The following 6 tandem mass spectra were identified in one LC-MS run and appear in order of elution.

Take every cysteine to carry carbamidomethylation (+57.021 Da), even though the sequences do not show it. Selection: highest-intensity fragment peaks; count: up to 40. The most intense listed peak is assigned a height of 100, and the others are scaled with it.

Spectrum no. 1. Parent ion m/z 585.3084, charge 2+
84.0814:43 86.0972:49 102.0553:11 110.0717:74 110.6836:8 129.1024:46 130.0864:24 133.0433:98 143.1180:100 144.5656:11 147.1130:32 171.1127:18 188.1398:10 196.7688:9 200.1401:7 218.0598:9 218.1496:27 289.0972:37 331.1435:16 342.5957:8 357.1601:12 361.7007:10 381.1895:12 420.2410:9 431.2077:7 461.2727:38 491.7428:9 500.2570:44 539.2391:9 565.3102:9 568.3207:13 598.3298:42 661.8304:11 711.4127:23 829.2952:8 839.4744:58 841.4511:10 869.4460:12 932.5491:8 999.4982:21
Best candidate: GLCGAIHSGVAK
Estimated confidence: 0.99
Modified residues: only the fixed ones | Formula: C49H84N16O15S | Monoisotopic mass: 1168.6023 Da | Explained intensity: 83% | Backbone bonds with an ion: 7 of 11 | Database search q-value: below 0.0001 | From protein: ATP synthase subunit gamma (atp5f1c, A0A8C4IM61) | Neutral mass: 1168.602 Da
Assignments:
143.1180: a2
133.0433: Imm-C(cam)
110.0717: Imm-H
839.4744: y9
86.0972: Imm-L/I
129.1024: y1-H2O
500.2570: y10++
84.0814: Imm-K-NH3
598.3298: y6
461.2727: y5
289.0972: int(CGA)
147.1130: y1
218.1496: y2
130.0864: y1-NH3
711.4127: y7
999.4982: y10
171.1127: b2
331.1435: b3
381.1895: int(HSGV)
218.0598: int(CG)
420.2410: y9++
491.7428: y10-NH3++
200.1401: y2-H2O

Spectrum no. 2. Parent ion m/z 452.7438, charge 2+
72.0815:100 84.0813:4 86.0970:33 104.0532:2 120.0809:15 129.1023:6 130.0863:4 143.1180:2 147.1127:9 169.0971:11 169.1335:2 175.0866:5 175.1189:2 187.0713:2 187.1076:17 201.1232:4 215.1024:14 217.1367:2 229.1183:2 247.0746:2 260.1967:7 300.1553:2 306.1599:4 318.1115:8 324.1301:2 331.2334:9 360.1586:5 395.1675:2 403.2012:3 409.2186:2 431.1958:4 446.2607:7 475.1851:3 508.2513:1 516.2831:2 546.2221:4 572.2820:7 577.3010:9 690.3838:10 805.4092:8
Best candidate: VDLMDALK
Estimated confidence: 0.99
Modified residues: none | Formula: C39H69N9O13S | Monoisotopic mass: 903.4736 Da | Explained intensity: 81% | Backbone bonds with an ion: 7 of 7 | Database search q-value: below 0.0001 | From protein: F-actin-capping protein subunit beta (capzb, A0A8C4EBM5) | Neutral mass: 903.473 Da
Assignments:
72.0815: Imm-V
86.0970: Imm-L/I
187.1076: a2
215.1024: b2
690.3838: y6
147.1127: y1
331.2334: y3
577.3010: y5
318.1115: int(MDA)
805.4092: y7
260.1967: y2
446.2607: y4
129.1023: y1-H2O
360.1586: int(DLM)
201.1232: int(DL-CO)
84.0813: Imm-K-NH3
130.0863: y1-NH3
431.1958: int(LMDA)
475.1851: int(DLMD)
247.0746: int(MD)
300.1553: int(DAL)
104.0532: Imm-M
229.1183: int(DL)
187.0713: int(DA)

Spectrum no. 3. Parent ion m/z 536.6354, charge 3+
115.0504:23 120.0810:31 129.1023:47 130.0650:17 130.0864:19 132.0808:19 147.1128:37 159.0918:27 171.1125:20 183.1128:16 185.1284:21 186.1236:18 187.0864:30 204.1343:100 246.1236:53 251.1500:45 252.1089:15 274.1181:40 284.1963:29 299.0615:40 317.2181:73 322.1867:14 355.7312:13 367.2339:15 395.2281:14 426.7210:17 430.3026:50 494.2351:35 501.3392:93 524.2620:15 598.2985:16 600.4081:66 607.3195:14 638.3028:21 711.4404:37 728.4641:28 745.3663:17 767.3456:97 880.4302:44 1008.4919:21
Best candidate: SWLHNELQVALLGK
Estimated confidence: 0.99
Modified residues: none | Formula: C74H118N20O20 | Monoisotopic mass: 1606.8831 Da | Explained intensity: 78% | Backbone bonds with an ion: 11 of 13 | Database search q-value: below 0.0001 | Neutral mass: 1606.884 Da
Assignments:
204.1343: y2
767.3456: b6
501.3392: y5
317.2181: y3
600.4081: y6
246.1236: a2
430.3026: y4
129.1023: y1-H2O
251.1500: int(LH)
880.4302: b7
274.1181: b2
147.1128: y1
711.4404: y7-NH3
494.2351: int(LHNE)
284.1963: int(VAL)
728.4641: y7
159.0918: Imm-W
185.1284: int(AL)
638.3028: b5
1008.4919: b8
171.1125: int(VA)
130.0864: y1-NH3
186.1236: y2-H2O
524.2620: b4
252.1089: int(HN)

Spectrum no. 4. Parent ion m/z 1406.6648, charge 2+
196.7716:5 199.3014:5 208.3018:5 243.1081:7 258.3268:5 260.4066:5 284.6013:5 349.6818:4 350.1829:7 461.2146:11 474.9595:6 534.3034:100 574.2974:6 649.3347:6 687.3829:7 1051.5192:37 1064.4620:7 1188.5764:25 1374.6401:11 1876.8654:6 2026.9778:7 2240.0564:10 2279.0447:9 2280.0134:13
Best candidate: FANQILSYGSELDADHPGFTDPVYR
Estimated confidence: 0.90
Modified residues: none | Formula: C127H182N32O41 | Monoisotopic mass: 2811.3140 Da | Explained intensity: 71% | Backbone bonds with an ion: 8 of 24 | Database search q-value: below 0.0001 | From protein: Phenylalanine-4-hydroxylase (pah, A0A8C4NXA4) | Neutral mass: 2811.315 Da
Assignments:
534.3034: y4
1051.5192: y9
1188.5764: y10
461.2146: b4
1374.6401: y12
2279.0447: b21
243.1081: int(NQ)
687.3829: b6
649.3347: y5
574.2974: b5

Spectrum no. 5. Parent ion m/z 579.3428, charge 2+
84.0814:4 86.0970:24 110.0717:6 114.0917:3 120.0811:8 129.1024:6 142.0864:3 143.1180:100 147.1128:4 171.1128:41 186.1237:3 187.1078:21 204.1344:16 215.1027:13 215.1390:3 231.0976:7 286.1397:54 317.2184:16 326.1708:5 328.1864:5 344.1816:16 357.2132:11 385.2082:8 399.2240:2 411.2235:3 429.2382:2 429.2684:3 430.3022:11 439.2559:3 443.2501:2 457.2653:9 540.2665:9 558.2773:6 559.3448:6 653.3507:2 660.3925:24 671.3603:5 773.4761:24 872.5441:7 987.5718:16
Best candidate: AVDVITELLGK
Estimated confidence: 0.99
Modified residues: none | Formula: C52H92N12O17 | Monoisotopic mass: 1156.6703 Da | Explained intensity: 89% | Backbone bonds with an ion: 9 of 10 | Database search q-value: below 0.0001 | From protein: Secernin 3 (scrn3, A0A8C4IXU8) | Neutral mass: 1156.671 Da
Assignments:
143.1180: a2
286.1397: b3
171.1128: b2
86.0970: Imm-L/I
660.3925: y6
773.4761: y7
187.1078: y2-NH3
317.2184: y3
344.1816: int(ITE)
204.1344: y2
987.5718: y9
215.1027: int(VD)
357.2132: a4
430.3022: y4
457.2653: int(ITEL)
385.2082: b4
872.5441: y8
231.0976: int(TE)
559.3448: y5
129.1024: y1-H2O
328.1864: int(DVI)
326.1708: int(ITE-H2O)
147.1128: y1
84.0814: Imm-K-NH3
215.1390: int(IT)
186.1237: y2-H2O
443.2501: int(VITE)

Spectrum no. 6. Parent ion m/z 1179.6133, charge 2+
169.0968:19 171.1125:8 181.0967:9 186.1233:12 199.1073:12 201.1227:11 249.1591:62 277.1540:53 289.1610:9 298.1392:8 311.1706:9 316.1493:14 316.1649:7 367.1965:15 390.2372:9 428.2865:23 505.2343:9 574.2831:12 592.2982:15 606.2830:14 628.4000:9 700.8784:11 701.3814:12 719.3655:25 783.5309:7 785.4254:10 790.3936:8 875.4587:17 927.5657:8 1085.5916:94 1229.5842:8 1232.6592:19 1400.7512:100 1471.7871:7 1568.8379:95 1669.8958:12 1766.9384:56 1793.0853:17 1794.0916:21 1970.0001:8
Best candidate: YILSDPTPAPAFPLGVLTSENR
Estimated confidence: 0.90
Modified residues: none | Formula: C108H168N26O33 | Monoisotopic mass: 2357.2267 Da | Explained intensity: 85% | Backbone bonds with an ion: 14 of 21 | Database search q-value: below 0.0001 | From protein: Carnitine O-palmitoyltransferase 2, mitochondrial (cpt2, A0A8C4GJM7) | Neutral mass: 2357.212 Da
Assignments:
1400.7512: y13
1568.8379: y15
1085.5916: y10
249.1591: a2
1766.9384: y17
277.1540: b2
719.3655: y6
1232.6592: y11
169.0968: int(PA)
875.4587: y8
592.2982: b5
367.1965: int(PTPA)
606.2830: y5
316.1493: int(LSD)
574.2831: b5-H2O
701.3814: y13++ M+1
1669.8958: y16
199.1073: int(PT)
201.1227: int(LS)
700.8784: y13++
289.1610: y2
390.2372: b3
505.2343: y4
181.0967: int(PT-H2O)
298.1392: int(LSD-H2O)
790.3936: b7
171.1125: int(LG)
1471.7871: y14
316.1649: int(PAF)

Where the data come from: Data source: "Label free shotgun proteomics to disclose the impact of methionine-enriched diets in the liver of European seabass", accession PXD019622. This sample is of Dicentrarchus labrax origin. Experimental condition: material: liver; time: 85 days of feeding. The proteins had been digested by trypsin. Instrument of acquisition: Q Exactive.